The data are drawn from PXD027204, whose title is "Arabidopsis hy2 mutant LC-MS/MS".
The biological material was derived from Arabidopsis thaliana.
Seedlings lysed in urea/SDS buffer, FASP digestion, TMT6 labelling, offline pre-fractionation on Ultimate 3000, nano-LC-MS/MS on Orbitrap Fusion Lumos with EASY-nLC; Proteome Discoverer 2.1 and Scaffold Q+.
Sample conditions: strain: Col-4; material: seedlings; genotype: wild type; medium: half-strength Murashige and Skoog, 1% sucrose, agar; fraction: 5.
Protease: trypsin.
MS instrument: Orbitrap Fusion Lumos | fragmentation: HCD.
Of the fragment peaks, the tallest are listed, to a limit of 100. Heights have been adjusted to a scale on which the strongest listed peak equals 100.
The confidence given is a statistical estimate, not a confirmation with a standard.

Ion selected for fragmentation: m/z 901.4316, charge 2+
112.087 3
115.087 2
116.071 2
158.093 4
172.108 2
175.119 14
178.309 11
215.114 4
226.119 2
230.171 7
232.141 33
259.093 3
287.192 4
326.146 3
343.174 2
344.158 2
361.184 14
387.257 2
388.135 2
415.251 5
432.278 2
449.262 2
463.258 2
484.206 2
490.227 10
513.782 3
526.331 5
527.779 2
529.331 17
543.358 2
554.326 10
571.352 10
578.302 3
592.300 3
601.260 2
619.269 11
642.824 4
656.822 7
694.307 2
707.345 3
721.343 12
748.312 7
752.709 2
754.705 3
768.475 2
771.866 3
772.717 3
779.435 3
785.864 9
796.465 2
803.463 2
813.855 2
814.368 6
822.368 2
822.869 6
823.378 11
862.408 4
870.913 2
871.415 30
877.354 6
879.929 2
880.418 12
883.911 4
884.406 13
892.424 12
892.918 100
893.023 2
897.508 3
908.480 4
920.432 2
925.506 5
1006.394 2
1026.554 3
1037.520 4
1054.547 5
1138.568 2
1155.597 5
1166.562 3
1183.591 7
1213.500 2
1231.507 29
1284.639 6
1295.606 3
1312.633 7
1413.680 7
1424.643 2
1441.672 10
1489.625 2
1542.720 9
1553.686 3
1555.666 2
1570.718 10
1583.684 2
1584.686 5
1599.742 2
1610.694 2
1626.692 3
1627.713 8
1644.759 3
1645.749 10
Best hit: [+229.1629]-GQRPQEEEEEEGR (confident, 99%)
Modifications: a TMT 6/10/11-plex tag on the N-terminus
Chemical formula: C69[13C]4H117N22[15N]O30
Theoretical neutral mass: 1800.8441 Da
Precursor error: +2.5 ppm
Share of listed intensity explained: 69%
Backbone bonds with an ion: 11 of 12
Fragment matches: 892.918 -> prec-17^2, 232.141 -> y2, 1231.507 -> y10, 361.184 -> y3, 175.119 -> y1, 892.424 -> prec-18^2, 721.343 -> b10^2, 619.269 -> y5, 571.352 -> b3, 490.227 -> y4, 554.326 -> b3-17, 1441.672 -> b10, 1570.718 -> b11, 785.864 -> b11^2, 1542.720 -> a11, 748.312 -> y6, 1312.633 -> b9, 1413.680 -> a10, 230.171 -> cleaved tag, 1183.591 -> b8, 656.822 -> b9^2, 814.368 -> b12^2, 877.354 -> y7, 1284.639 -> a9, 925.506 -> b6, 1054.547 -> b7, 415.251 -> b2, 1155.597 -> a8, 1037.520 -> b7-17, 158.093 -> y1-17, 215.114 -> y2-17, 908.480 -> b6-17, 287.192 -> b1, 1026.554 -> a7, 259.093 -> int(EE), 592.300 -> b8^2, 1295.606 -> b9-17, 1166.562 -> b8-17, 1553.686 -> b11-17, 112.087 -> Imm-R-17, 897.508 -> a6, 779.435 -> b5-17, 1424.643 -> b10-17, 694.307 -> y11^2, 1006.394 -> y8, 484.206 -> int(PQEE), 387.257 -> a2, 344.158 -> y3-17, 388.135 -> int(EEE), 463.258 -> b6^2, 343.174 -> y3-18, 543.358 -> a3, 226.119 -> int(PQ), 527.779 -> b7^2, 601.260 -> y5-18, 796.465 -> b5, 1213.500 -> y10-18